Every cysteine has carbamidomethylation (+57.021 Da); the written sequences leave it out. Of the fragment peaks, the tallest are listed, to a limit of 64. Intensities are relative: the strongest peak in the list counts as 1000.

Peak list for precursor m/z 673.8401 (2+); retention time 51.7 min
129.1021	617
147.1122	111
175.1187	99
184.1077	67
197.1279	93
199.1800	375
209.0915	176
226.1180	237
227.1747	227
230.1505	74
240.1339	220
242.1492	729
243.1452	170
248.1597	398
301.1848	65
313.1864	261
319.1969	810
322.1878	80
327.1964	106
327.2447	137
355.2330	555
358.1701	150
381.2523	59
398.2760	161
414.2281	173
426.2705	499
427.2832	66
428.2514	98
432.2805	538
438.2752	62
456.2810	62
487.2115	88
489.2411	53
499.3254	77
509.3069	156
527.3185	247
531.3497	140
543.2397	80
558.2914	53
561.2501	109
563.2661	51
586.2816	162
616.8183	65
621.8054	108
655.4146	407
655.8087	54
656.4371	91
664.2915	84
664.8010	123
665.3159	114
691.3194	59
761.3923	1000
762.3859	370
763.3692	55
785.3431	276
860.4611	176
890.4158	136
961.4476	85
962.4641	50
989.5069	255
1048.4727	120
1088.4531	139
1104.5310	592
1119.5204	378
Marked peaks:
mz,ion
175.1187,y(1) +R
322.1878,y(2) +F
761.3923,y(6)
860.4611,y(7) +V
989.5069,y(8) +E
1104.5310,y(9) +D
616.8183,y(10)²⁺ +K
243.1452,b(2) +NK
358.1701,b(3) +D
487.2115,b(4) +E
586.2816,b(5) +V
226.1180,b(2)-NH3
558.2914,a(5)
Best hit: NKDEVPVNEFR, 0.99
PTMs: none; Molecular formula: C58H91N17O20; Precursor error: +2.2 ppm; Matched intensity: 23%; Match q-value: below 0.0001; Measured neutral mass: 1345.666 Da; Order taken from the database: P6-E9
Another precursor seems to contribute: IIASAQAQMQER/2 at m/z 673.35, with b(2) 227.1747, b(5) 456.2810, y(5) 691.3194, y(7) 890.4158, y(8) 961.4476, y(10) 1119.5204

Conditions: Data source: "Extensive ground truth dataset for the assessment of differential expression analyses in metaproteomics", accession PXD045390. Proteins were proteolysed with trypsin. Note that the data were acquired on Orbitrap Exploris 480 with HCD fragmentation.